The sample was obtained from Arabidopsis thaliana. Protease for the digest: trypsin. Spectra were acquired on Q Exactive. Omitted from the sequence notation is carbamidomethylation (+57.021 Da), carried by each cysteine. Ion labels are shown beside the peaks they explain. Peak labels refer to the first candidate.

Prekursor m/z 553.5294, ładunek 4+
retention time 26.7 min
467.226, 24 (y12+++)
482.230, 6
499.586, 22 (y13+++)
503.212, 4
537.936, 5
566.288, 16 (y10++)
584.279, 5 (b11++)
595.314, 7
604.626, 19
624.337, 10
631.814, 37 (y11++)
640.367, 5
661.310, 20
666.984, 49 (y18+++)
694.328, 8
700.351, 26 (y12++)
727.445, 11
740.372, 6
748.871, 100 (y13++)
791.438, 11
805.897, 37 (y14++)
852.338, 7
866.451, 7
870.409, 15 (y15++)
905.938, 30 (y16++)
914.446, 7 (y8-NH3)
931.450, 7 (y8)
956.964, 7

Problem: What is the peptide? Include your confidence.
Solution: IVSTAENPHMSIPETESGRR
Confidence: 99%
Probable co-eluting peptide: LEKPATPEPVISTM[Oxidation]K, 3+, precursor 552.97. Ions: y4 = 482.230 | y5 = 595.314 | b6 = 640.367 | y7 = 791.438